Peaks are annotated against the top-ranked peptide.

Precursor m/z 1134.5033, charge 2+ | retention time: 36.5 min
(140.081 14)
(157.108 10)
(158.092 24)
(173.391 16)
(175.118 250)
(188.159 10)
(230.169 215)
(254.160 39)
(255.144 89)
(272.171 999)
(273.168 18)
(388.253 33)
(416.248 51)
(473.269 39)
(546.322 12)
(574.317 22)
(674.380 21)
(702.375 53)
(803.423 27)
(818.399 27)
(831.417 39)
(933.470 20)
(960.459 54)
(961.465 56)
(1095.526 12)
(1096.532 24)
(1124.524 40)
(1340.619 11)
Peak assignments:
- 157.108: y(1)-H2O
- 158.092: y(1)-NH3
- 175.118: y(1)
- 230.169: whole tag
- 254.160: y(2)-H2O
- 255.144: y(2)-NH3
- 272.171: y(2)
- 388.253: a(1)
- 416.248: b(1)
- 473.269: b(2)
- 546.322: a(3)
- 574.317: b(3)
- 674.380: a(4)
- 702.375: b(4)
- 803.423: a(5)
- 831.417: b(5)
- 960.459: b(6)
- 961.465: b(6) iso1
Leading candidate: [+229.1629]-WGTQEEYTNGQQDDDPR
Confidence: near certain, 99%
Modifications: a TMT 6/10/11-plex tag on the N-terminus
Calculated monoisotopic mass: 2266.9930 Da
Error: -0.4 ppm
Cleavages seen: 8 of 16

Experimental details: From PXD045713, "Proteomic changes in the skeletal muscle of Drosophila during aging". Origin (species): Drosophila melanogaster. Conditions of this sample: run type: fraction series; strain: w1118; material: thorax (skeletal muscle), male; mixed conditions: age 1 week and 8 weeks; fraction: 4. Enzymatic digestion was performed using trypsin. Tandem mass spectra were obtained on Orbitrap Fusion by means of HCD fragmentation.